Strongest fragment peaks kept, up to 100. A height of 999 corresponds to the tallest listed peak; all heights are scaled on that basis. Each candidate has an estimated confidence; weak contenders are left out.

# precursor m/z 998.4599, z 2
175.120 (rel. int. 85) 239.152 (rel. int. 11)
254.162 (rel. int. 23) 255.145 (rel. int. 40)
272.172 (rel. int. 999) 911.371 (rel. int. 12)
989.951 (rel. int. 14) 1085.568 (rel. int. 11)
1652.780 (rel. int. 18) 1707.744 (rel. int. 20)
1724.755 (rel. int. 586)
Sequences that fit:
* VRC[+57.0215]NNGGTIISC[+57.0215]NYDPR [60%]
Identified fragments: 272.17 is y(2), 1724.76 is b(15), 175.12 is y(1), 255.15 is y(2)-NH3, 254.16 is y(2)-H2O, 989.95 is parent-NH3^2+, 911.37 is y(7), 239.15 is b(2)-NH3

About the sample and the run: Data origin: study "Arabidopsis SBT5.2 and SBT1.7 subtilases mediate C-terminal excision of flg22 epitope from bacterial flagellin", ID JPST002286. Experimental condition: organism: Arabidopsis thaliana; strain: Columbia; material: submerged culture medium; genotype: wild type; medium: B5 liquid medium with 1% sucrose; extract: Lys-C/trypsin digest. The digest was prepared with trypsin. MS/MS on Q Exactive, fragmentation by HCD.